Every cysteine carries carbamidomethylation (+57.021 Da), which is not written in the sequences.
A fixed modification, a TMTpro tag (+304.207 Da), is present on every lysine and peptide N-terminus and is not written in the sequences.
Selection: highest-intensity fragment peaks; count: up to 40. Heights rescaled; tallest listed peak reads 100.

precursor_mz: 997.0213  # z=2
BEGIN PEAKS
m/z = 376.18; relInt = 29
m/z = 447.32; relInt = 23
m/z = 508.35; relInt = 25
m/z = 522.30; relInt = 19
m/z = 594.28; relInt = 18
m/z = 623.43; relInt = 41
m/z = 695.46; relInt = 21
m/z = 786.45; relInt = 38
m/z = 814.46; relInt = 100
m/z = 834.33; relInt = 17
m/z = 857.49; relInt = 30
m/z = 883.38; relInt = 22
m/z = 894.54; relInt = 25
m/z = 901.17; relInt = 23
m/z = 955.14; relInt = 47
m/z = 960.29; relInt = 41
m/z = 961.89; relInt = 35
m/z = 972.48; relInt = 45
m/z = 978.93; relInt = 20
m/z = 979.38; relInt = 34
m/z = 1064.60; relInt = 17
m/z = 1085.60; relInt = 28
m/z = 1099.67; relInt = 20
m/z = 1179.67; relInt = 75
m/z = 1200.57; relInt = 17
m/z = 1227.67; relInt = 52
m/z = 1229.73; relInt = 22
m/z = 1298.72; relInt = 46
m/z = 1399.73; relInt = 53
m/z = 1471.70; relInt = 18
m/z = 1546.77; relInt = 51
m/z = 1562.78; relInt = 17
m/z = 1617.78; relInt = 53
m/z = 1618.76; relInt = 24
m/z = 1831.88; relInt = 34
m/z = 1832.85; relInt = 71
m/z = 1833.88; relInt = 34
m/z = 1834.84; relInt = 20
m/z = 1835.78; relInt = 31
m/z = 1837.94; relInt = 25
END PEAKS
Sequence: AAFTAGAGIDYESFLR
Posterior probability: 99%
Modified residues: only the fixed ones | Calculated mass: 1992.0277 Da | Cleavages seen: 9 of 15 | Order taken from the database: G6-A7, G8-I9, Y11-E12, S13-R16
Assigned peaks:
BEGIN PEAKS
m/z = 376.18; relInt = 29; id = b(1)
m/z = 447.32; relInt = 23; id = b(2)
m/z = 508.35; relInt = 25; id = unknown
m/z = 522.30; relInt = 19; id = y(4)
m/z = 594.28; relInt = 18; id = b(3)
m/z = 623.43; relInt = 41; id = unknown
m/z = 695.46; relInt = 21; id = b(4)
m/z = 786.45; relInt = 38; id = unknown
m/z = 814.46; relInt = 100; id = y(6)
m/z = 834.33; relInt = 17; id = unknown
m/z = 857.49; relInt = 30; id = unknown
m/z = 883.38; relInt = 22; id = unknown
m/z = 894.54; relInt = 25; id = b(7)
m/z = 901.17; relInt = 23; id = unknown
m/z = 955.14; relInt = 47; id = unknown
m/z = 960.29; relInt = 41; id = unknown
m/z = 961.89; relInt = 35; id = unknown
m/z = 972.48; relInt = 45; id = unknown
m/z = 978.93; relInt = 20; id = unknown
m/z = 979.38; relInt = 34; id = unknown
m/z = 1064.60; relInt = 17; id = b(9)
m/z = 1085.60; relInt = 28; id = unknown
m/z = 1099.67; relInt = 20; id = y(9)
m/z = 1179.67; relInt = 75; id = b(10)
m/z = 1200.57; relInt = 17; id = unknown
m/z = 1227.67; relInt = 52; id = y(11)
m/z = 1229.73; relInt = 22; id = unknown
m/z = 1298.72; relInt = 46; id = y(12)
m/z = 1399.73; relInt = 53; id = y(13)
m/z = 1471.70; relInt = 18; id = b(12)
m/z = 1546.77; relInt = 51; id = y(14)
m/z = 1562.78; relInt = 17; id = unknown
m/z = 1617.78; relInt = 53; id = y(15)
m/z = 1618.76; relInt = 24; id = y(15) isotope
m/z = 1831.88; relInt = 34; id = unknown
m/z = 1832.85; relInt = 71; id = unknown
m/z = 1833.88; relInt = 34; id = unknown
m/z = 1834.84; relInt = 20; id = unknown
m/z = 1835.78; relInt = 31; id = unknown
m/z = 1837.94; relInt = 25; id = unknown
END PEAKS

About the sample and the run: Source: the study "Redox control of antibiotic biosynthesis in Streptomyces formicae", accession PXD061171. The sample under study is from Streptomyces formicae. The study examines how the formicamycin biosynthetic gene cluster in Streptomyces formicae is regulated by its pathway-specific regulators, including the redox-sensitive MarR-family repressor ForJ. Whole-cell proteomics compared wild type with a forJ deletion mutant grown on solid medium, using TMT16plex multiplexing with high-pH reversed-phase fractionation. Sample details: material: whole-cell biomass; medium: SFM agar; time: 5 days growth. The digest was prepared with trypsin. Mass spectrometer Orbitrap Eclipse, fragmentation CID. Expect fragment mass errors of up to 0.5 m/z.